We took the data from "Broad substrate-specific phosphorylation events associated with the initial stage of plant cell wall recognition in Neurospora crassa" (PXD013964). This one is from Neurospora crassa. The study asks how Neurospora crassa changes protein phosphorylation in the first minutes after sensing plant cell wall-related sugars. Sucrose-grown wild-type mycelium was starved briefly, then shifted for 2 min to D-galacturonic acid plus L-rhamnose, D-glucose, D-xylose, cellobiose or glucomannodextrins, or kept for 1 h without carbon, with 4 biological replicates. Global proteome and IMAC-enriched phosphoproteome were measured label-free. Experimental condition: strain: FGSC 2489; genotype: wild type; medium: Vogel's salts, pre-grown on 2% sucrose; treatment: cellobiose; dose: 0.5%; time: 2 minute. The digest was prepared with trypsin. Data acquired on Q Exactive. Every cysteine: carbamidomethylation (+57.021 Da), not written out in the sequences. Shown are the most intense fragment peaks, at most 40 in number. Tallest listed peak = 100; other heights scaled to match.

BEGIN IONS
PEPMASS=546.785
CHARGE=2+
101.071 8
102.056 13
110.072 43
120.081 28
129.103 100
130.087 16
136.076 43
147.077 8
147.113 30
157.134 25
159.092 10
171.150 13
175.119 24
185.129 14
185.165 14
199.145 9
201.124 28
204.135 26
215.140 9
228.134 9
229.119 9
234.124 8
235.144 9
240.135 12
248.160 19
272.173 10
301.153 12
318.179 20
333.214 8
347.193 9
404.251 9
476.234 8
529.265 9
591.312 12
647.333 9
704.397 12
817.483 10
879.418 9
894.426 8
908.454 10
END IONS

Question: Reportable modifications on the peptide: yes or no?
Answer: The answer is no.

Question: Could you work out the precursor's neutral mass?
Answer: 1091.555 Da; that is (m/z − 1.00728) times 2.

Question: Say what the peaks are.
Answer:
101.071: imm. Q
120.081: imm. F
129.103: y1-H2O
130.087: y1-NH3
147.113: y1
157.134: a2
185.129: b2
333.214: y3
404.251: y4
647.333: y6
908.454: y8

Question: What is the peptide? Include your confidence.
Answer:
#1 LANFDQASVK (fairly high, 90%)

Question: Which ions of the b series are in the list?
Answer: b2.

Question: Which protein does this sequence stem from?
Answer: DUF952 domain-containing protein (NCU06653, Q7S7A8), residues 71 to 80.